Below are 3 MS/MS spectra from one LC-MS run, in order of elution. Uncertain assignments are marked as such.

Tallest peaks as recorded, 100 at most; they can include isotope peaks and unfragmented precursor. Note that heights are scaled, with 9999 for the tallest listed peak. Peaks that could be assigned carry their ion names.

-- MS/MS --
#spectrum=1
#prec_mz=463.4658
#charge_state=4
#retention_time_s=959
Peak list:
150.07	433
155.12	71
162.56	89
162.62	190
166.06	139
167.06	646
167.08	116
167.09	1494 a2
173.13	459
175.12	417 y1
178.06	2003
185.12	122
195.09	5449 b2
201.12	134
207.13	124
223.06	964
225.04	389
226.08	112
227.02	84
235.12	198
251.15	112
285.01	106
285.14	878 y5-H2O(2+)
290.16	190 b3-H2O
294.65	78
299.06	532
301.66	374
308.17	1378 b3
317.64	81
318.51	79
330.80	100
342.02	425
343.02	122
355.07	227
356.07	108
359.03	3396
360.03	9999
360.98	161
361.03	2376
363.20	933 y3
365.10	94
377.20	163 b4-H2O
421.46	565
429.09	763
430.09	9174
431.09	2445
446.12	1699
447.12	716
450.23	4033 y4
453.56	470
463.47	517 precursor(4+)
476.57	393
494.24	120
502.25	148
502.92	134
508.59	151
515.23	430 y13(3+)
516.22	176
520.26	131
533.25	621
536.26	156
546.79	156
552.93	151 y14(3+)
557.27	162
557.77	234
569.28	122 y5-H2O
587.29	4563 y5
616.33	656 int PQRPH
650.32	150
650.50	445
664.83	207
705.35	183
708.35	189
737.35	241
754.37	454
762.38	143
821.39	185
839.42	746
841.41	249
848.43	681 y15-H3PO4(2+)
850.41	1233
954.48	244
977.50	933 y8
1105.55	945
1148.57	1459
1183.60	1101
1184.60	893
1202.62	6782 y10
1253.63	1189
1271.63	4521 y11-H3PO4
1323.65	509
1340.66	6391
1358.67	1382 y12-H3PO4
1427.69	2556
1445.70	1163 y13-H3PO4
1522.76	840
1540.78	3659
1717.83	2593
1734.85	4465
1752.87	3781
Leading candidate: GHLSSS[Phospho]PQRPHHSSTR [0.85]; GHLSS[Phospho]SPQRPHHSSTR [0.10]
Too few site-determining ions to place the modification firmly.

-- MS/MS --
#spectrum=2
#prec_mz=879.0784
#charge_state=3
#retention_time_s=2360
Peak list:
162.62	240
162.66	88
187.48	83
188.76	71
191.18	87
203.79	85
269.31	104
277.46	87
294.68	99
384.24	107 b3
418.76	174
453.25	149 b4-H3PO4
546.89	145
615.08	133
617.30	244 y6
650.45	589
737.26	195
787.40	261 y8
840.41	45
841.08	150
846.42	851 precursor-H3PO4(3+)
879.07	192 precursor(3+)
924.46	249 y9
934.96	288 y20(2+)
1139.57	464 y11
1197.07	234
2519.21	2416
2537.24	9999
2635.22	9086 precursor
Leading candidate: RVQS[Phospho]TDSLGSSGGALQSHGLGGQNNK [0.65]; RVQST[Phospho]DSLGSSGGALQSHGLGGQNNK [0.15]
Too few site-determining ions to place the modification firmly.

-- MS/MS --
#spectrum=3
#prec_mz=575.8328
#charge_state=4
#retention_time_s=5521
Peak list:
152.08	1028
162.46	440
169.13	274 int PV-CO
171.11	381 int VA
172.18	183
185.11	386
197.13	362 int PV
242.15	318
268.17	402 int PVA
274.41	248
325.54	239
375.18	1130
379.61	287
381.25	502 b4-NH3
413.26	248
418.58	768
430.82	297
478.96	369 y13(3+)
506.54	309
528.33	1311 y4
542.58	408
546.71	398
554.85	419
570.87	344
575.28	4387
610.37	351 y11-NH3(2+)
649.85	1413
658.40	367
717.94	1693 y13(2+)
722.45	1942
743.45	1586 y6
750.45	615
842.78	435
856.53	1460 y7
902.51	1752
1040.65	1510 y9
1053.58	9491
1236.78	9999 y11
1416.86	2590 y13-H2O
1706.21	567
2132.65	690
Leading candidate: LKVGSTS[Phospho]LPTPVALISKPQRK [0.40]; LKVGS[Phospho]TSLPTPVALISKPQRK [0.25]; LKVGST[Phospho]SLPTPVALISKPQRK [0.20]
Too few site-determining ions to place the modification firmly.

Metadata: This one is from Carassius carassius. Sample details: material: brain; extract: phosphopeptides (TiO2 enrichment). Proteins were subjected to digestion with trypsin. What were the spectra measured on? Q Exactive.